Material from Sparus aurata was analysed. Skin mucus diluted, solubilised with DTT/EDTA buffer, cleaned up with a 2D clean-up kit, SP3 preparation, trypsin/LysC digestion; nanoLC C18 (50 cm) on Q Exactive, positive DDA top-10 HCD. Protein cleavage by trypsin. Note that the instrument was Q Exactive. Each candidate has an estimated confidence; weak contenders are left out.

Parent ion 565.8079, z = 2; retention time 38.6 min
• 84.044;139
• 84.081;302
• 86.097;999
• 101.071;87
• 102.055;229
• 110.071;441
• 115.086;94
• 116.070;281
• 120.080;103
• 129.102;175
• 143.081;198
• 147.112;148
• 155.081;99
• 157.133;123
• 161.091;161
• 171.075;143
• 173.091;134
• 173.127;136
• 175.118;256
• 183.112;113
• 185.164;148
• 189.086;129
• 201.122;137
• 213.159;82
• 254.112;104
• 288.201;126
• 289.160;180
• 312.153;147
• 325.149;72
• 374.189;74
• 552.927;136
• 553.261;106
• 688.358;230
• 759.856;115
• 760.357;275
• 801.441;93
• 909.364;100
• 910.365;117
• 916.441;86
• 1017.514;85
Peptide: LSEIGQNIEK
Match confidence: very strong
Elemental formula: C48H83N13O18
Theoretical neutral mass: 1129.5979 Da
Precursor mass error: +3.0 ppm
Cleavages seen: 5 of 9
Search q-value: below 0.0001
Neutral mass: 1129.601 Da
Stretches of unproven order: G5-E9
Fragment ions: 84.044: E-H2O immonium, 84.081: K-NH3 immonium, 86.097: L/I immonium, 101.071: Q immonium, 102.055: E immonium, 129.102: y_1-H2O, 147.112: y_1, 173.127: a_2, 183.112: b_2-H2O, 201.122: b_2, 312.153: b_3-H2O, 688.358: y_6, 801.441: y_7, 1017.514: y_9